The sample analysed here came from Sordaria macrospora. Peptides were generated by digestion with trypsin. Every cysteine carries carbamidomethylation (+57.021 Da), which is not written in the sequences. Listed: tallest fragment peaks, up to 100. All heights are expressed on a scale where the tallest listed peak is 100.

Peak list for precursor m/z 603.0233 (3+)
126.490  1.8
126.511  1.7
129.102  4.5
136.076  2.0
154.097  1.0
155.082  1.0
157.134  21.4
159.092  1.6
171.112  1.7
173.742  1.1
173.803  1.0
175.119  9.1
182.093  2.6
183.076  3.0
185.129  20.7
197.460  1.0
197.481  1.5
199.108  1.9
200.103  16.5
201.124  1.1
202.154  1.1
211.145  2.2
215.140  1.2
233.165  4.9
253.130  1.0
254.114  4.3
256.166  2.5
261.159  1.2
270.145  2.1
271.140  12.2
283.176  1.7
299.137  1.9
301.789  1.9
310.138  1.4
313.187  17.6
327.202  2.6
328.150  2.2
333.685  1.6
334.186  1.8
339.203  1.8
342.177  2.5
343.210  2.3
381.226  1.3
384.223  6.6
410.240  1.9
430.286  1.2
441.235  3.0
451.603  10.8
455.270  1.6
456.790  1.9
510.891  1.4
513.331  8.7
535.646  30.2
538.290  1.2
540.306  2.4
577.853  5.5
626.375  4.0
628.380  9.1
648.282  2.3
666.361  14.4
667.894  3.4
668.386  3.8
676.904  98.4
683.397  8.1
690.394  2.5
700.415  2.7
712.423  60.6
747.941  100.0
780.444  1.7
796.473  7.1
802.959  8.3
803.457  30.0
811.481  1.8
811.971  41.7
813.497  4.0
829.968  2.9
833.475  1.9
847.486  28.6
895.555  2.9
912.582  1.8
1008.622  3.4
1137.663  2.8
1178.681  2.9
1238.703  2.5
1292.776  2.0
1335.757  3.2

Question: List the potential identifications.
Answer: LAQAAPTELVIGNVVRR
Confidence in the match: very strong, 99%

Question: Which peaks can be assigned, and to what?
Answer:
157.134 a2
171.112 internal-IG
175.119 y1
185.129 b2
199.108 internal-PT
200.103 internal-AQ
270.145 internal-APT
271.140 internal-AQA
310.138 internal-PTE-H2O
313.187 b3
328.150 internal-PTE
342.177 internal-AQAA
384.223 b4
430.286 y3
441.235 internal-PTEL
456.790 y8²⁺
513.331 y9²⁺
540.306 internal-PTELV
577.853 y10²⁺
626.375 y5-NH3
628.380 y11²⁺
667.894 y12-H2O²⁺
668.386 y12-NH3²⁺
676.904 y12²⁺
683.397 y6-NH3
700.415 y6
712.423 y13²⁺
747.941 y14²⁺
796.473 y7-NH3
802.959 y15-H2O²⁺
803.457 y15-NH3²⁺
811.971 y15²⁺
813.497 y7
847.486 y16²⁺
895.555 y8-NH3
912.582 y8
1008.622 y9-NH3
1137.663 y10-NH3
1238.703 y11-NH3
1335.757 y12-NH3

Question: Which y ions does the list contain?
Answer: y1, y3, y6, y7, y8, y9, y10, y11, y12, y13, y14, y15 and y16.

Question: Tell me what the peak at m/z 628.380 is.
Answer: Ion: y11²⁺. m/z: 628.380. Corresponds to the last 11 residues (TELVIGNVVRR), charge 2+.

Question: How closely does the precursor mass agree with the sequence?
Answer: The calculated m/z equals 603.0231; accordingly, the error equals +0.3 ppm.

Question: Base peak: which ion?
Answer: m/z 747.941, ion y14²⁺, the last 14 residues (AAPTELVIGNVVRR), charge 2+.